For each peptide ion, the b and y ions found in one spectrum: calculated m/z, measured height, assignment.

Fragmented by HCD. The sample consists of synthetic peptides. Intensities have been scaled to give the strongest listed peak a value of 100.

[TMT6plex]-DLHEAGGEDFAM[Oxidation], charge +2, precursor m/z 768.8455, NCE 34
166.0532|41.0 y1+
237.0903|28.0 y2+
345.1971|27.0 b1+
384.1588|4.0 y3+
426.7243|25.0 b6++
455.2350|22.0 b7++
458.2812|33.0 b2+
519.7563|21.0 b8++
577.2698|100.0 b9++
595.3401|37.0 b3+
650.8040|7.0 b10++
686.3226|2.0 b11++
724.3827|33.0 b4+
795.4199|13.0 b5+
852.4413|6.0 b6+
909.4628|5.0 b7+
1038.5054|5.0 b8+
1153.5323|15.0 b9+
1300.6007|2.0 b10+

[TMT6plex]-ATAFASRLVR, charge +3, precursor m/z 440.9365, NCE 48
175.1190|95.7 y1+
274.1874|15.2 y2+
301.2073|54.3 b1+
387.2714|23.9 y3+
402.2550|100.0 b2+
424.7587|2.2 y7++
460.2773|4.3 y8++
467.7690|8.7 b7++
473.2921|82.6 b3+
510.8011|4.3 y9++
620.3605|19.6 b4+
691.3976|6.5 b5+

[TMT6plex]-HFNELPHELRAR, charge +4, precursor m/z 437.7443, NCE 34
175.1190|42.0 y1+
184.1182|10.0 b1++
246.1561|7.0 y2+
257.6524|4.0 b2++
258.1743|13.0 y4++
261.1524|4.0 y6+++
293.5034|3.0 y7+++
314.6739|46.0 b3++
322.6956|3.0 y5++
367.2291|94.0 b1+
379.1952|17.0 b4++
391.2250|41.0 y6++
402.2572|2.0 y3+
439.7514|100.0 y7++
496.2934|12.0 y8++
514.2975|20.0 b2+
515.3412|8.0 y4+
560.8147|5.0 y9++
617.8362|8.0 y10++
628.3405|24.0 b3+
644.3839|13.0 y5+
691.3704|4.0 y11++
757.3831|18.0 b4+
781.4427|7.0 y6+
870.4671|2.0 b5+
878.4955|4.0 y7+

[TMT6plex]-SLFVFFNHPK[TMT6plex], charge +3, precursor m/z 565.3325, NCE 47
237.1679|4.0 y2++
317.2022|29.0 b1+
376.2757|39.0 y1+
430.2863|51.0 b2+
473.3285|100.0 y2+
577.3547|84.0 b3+
610.3874|1.0 y3+
676.4232|46.0 b4+
724.4304|1.0 y4+
823.4915|16.0 b5+
970.5599|2.0 b6+

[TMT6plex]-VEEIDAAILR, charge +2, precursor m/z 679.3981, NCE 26
175.1190|29.0 y1+
288.2030|2.0 y2+
329.2386|26.0 b1+
458.2812|15.0 b2+
543.3613|100.0 y5+
587.3238|8.0 b3+
658.3882|15.0 y6+
700.4079|5.0 b4+
771.4723|17.0 y7+
815.4348|90.0 b5+
886.4719|8.0 b6+
900.5149|12.0 y8+
957.5090|28.0 b7+
1029.5575|25.0 y9+
1070.5931|24.0 b8+
1183.6771|15.0 b9+

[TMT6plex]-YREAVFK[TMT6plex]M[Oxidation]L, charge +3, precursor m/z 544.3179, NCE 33
275.1710|100.0 b2++
279.1373|66.7 y2+
339.6923|100.0 b3++
375.2108|66.7 b4++
424.7450|66.7 b5++
498.2792|66.7 b6++
636.3952|100.0 y3+
676.9082|66.7 b7++
783.4636|66.7 y4+

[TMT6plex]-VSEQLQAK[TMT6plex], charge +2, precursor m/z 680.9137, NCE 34
329.2386|85.7 b1+
376.2757|100.0 y1+
416.2707|42.8 b2+
447.3128|57.1 y2+
545.3132|42.8 b3+
575.3714|57.1 y3+
673.3718|42.8 b4+
688.4555|28.6 y4+
786.4559|42.8 b5+
816.5141|28.6 y5+
914.5145|57.1 b6+
985.5516|28.6 b7+
1032.5887|85.7 y7+

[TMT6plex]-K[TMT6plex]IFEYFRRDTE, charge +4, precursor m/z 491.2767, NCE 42
148.0604|18.0 y1+
294.2177|44.0 b1++
338.6723|1.0 y5++
350.7597|74.0 b2++
412.2065|4.0 y6++
424.2939|74.0 b3++
481.6235|7.0 b7+++
488.8152|100.0 b4++
493.7382|26.0 y7++
520.2361|8.0 y4+
558.2595|9.0 y8++
570.3469|20.0 b5++
587.4281|2.0 b1+
631.7936|5.0 y9++
643.8811|5.0 b6++
676.3373|2.0 y5+
688.3357|4.0 y10++
721.9316|4.0 b7++

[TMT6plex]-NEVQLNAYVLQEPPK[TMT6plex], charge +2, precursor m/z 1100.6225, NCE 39
344.2131|12.0 b1+
376.2757|55.0 y1+
473.2557|39.0 b2+
473.3285|28.0 y2+
570.3813|100.0 y3+
572.3242|29.0 b3+
699.4238|8.0 y4+
700.3827|39.0 b4+
813.4668|18.0 b5+
827.4824|4.0 y5+
927.5097|24.0 b6+
940.5665|7.0 y6+
998.5468|23.0 b7+
1039.6349|3.0 y7+
1161.6101|18.0 b8+
1202.6982|2.0 y8+
1260.6786|11.0 b9+
1273.7354|1.0 y9+
1373.7626|6.0 b10+
1501.8212|3.0 b11+
1630.8638|2.0 b12+

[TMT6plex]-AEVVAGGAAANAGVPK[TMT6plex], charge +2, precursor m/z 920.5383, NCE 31
301.2073|5.0 b1+
376.2757|3.0 y1+
430.2499|14.0 b2+
473.3285|100.0 y2+
529.3184|18.0 b3+
572.3969|3.0 y3+
628.3867|20.0 b4+
629.4184|10.0 y4+
699.4238|14.0 b5+
700.4555|6.0 y5+
756.4453|5.0 b6+
813.4668|5.0 b7+
814.4984|5.0 y6+
884.5039|7.0 b8+
885.5355|5.0 y7+
955.5410|7.0 b9+
956.5726|5.0 y8+
1026.5781|5.0 b10+
1027.6097|3.0 y9+
1084.6312|1.0 y10+
1140.6211|3.0 b11+
1141.6527|5.0 y11+
1211.6582|3.0 b12+
1212.6898|5.0 y12+
1268.6797|4.0 b13+
1311.7582|2.0 y13+
1367.7480|6.0 b14+